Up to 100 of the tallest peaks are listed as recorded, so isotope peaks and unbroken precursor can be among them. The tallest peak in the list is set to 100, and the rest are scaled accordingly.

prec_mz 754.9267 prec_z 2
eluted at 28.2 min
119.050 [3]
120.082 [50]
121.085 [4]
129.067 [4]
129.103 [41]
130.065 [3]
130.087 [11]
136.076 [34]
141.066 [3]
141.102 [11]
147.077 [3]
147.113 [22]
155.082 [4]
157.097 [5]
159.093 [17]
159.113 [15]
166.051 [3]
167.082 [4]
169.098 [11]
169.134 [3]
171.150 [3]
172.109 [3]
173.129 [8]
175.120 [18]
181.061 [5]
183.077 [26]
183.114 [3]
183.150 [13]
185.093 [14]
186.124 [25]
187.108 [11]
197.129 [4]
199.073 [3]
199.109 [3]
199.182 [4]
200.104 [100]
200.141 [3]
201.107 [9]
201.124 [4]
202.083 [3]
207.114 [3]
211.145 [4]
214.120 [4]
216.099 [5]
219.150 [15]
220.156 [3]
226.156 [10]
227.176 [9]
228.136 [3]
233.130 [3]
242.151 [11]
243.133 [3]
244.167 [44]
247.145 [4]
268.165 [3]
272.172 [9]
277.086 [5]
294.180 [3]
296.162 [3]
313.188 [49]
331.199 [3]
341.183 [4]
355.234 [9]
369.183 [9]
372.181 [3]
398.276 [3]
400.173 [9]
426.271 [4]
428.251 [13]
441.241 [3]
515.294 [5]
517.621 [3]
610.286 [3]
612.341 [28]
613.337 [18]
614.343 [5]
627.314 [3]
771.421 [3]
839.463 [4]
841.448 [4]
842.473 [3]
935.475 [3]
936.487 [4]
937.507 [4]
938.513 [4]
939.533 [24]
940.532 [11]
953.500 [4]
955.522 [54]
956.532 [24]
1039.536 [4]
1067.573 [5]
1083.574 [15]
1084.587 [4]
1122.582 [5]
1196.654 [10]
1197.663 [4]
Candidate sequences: {"QALSSPSLIVQTHK": 0.90}
Calculated mass: 1507.8358 Da
Error: +2.0 ppm
Explained intensity: 26%
Taxon: Homo sapiens
Order not fixed by the main ion series: Q1-A2, S4-H13
Annotated peaks:
m/z 200.104: b2+
m/z 313.188: b3+
m/z 129.103: y1-H2O+
m/z 183.077: b2-NH3+
m/z 147.113: y1+
m/z 130.087: y1-NH3+
m/z 201.107: b2+ iso1
m/z 296.162: b3-NH3+
m/z 172.109: a2+

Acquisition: Material from Homo sapiens was analysed. The sample: strain: HEK293T; material: mitochondrial lysate pull-down; treatment: bait: TRAP1 E115A/R402A (low ATPase). The proteins underwent trypsin digestion. The instrument was Q Exactive, and the fragmentation method was HCD.